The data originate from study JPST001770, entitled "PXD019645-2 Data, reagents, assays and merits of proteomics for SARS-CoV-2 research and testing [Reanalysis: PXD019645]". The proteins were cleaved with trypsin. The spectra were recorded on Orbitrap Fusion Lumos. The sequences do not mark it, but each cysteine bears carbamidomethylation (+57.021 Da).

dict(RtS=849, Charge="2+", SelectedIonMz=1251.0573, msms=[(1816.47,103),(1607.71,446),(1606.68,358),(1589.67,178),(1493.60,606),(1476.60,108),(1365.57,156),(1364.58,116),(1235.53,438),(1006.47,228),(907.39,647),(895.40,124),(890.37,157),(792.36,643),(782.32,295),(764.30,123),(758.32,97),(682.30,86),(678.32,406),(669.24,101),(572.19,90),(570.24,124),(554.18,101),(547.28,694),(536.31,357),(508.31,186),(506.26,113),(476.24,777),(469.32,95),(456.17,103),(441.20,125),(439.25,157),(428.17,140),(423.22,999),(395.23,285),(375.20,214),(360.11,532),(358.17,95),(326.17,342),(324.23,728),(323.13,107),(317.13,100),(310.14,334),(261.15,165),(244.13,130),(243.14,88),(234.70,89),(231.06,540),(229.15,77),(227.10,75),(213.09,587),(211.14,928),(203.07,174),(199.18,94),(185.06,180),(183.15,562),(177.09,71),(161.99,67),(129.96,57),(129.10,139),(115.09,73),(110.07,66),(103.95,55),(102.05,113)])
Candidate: DDEPDPLILEENDVDNMATNNK
Assignment confidence: 99%
Alternative assignments: -
Modifications: none
Elemental formula: C102H161N27O44S
Precursor error: +3.6 ppm
Bond coverage: 17 of 21
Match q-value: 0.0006
Neutral mass: 2500.100 Da
Annotated peaks:
102.05  E immonium
129.10  y1-H2O
183.15  PL-CO internal
203.07  a2
211.14  PL internal
213.09  PD internal
227.10  EP internal
231.06  b2
244.13  y2-NH3
261.15  y2
310.14  PDP internal
317.13  NMA internal
324.23  PLI internal
358.17  y3-NH3
360.11  b3
375.20  y3
423.22  PDPL internal
439.25  DPLI internal
476.24  y4
536.31  PDPLI internal
547.28  y5
554.18  b5-H2O
572.19  b5
669.24  b6
678.32  y6
764.30  b7-H2O
782.32  b7
792.36  y7
890.37  y8-NH3
895.40  b8
907.39  y8
1006.47  y9
1235.53  y11
1364.58  y12
1476.60  y13-NH3
1493.60  y13
1589.67  y14-NH3
1606.68  y14